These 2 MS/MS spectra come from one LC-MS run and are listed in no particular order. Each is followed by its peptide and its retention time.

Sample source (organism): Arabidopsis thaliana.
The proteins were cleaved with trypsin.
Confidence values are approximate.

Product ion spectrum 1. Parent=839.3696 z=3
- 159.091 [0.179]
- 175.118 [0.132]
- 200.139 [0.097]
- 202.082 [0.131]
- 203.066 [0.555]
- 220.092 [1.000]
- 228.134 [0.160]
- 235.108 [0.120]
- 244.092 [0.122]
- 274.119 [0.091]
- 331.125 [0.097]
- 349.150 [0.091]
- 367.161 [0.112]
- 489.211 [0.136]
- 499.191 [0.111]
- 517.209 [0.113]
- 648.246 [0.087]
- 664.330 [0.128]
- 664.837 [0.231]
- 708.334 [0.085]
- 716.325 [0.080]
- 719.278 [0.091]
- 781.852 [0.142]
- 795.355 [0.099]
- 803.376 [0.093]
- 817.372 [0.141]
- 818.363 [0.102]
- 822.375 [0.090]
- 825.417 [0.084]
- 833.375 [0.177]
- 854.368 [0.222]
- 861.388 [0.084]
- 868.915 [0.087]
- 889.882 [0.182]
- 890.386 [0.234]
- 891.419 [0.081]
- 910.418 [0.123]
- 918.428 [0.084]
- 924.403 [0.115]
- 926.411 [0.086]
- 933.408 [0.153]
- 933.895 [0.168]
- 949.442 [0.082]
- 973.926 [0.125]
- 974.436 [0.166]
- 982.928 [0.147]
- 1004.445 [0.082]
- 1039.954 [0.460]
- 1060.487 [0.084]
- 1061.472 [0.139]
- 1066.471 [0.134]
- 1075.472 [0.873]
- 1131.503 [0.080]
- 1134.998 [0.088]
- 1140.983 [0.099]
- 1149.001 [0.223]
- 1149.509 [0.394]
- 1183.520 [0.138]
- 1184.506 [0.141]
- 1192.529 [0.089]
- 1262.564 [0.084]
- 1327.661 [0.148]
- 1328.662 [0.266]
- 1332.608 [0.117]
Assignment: GADSWMAVESHAAEHQASVNAFSN
Confidence: 99%
Explained peaks:
mz,ion
159.091,immonium W
202.082,y2-H2O
203.066,y2-NH3
220.092,y2
235.108,int(FS)
244.092,b3
274.119,int(SW)
331.125,b4
349.150,y3-H2O
367.161,y3
489.211,a5
499.191,b5-H2O
517.209,b5
648.246,b6
719.278,b7
818.363,b8
833.375,precursor-H2O+++
854.368,b16++
889.882,b17++
890.386,b17++ 13C
924.403,b18-H2O++
926.411,y18-NH3++
933.408,b18++
973.926,b19-H2O++
974.436,b19-NH3++
982.928,b19++
1039.954,b20++
1066.471,b21-H2O++
1075.472,b21++
1149.001,b22++
1149.509,b22++ 13C
1183.520,b23-H2O++
1192.529,b23++
Eluted at 84.0 min

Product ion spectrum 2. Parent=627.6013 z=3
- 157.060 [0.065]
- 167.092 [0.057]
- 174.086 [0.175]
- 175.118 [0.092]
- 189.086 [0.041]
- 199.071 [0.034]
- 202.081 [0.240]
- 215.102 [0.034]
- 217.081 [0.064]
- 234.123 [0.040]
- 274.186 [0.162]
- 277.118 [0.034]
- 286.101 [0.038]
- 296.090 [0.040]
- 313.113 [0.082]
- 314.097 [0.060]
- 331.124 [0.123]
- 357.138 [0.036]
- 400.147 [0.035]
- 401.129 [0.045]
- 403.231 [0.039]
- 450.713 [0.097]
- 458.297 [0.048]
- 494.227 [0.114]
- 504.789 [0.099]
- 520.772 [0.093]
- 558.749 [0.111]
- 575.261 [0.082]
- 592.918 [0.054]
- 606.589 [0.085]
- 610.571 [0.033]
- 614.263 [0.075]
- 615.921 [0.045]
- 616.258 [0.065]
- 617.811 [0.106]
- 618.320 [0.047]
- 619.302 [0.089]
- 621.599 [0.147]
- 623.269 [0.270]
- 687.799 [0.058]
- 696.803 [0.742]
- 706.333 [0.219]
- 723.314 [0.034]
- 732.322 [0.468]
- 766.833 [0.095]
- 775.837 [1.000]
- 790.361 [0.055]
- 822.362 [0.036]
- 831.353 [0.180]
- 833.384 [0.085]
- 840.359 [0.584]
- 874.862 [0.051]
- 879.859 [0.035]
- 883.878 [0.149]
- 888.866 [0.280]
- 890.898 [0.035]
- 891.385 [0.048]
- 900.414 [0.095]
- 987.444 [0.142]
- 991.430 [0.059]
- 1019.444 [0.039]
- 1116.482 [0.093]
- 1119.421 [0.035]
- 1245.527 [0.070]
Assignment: NSESAFEESH(cam)SSEEVR
Confidence: 90%
Explained peaks:
mz,ion
174.086,a2
175.118,y1
189.086,int(SE-CO)
199.071,int(SE-H2O)
202.081,b2
217.081,int(SE)
274.186,y2
277.118,int(FE)
313.113,b3-H2O
314.097,b3-NH3
331.124,b3
400.147,b4-H2O
401.129,b4-NH3
403.231,y3
450.713,y7++
494.227,y8++
558.749,y9++
614.263,y10-H2O++
619.302,y5
621.599,precursor-H2O+++
623.269,y10++
687.799,y11-H2O++
696.803,y11++
706.333,y6
723.314,y12-H2O++
732.322,y12++
766.833,y13-H2O++
775.837,y13++
831.353,y14-H2O++
840.359,y14++
874.862,y15-H2O++
883.878,y15++
900.414,y7
987.444,y8
1116.482,y9
1245.527,y10
Eluted at 41.9 min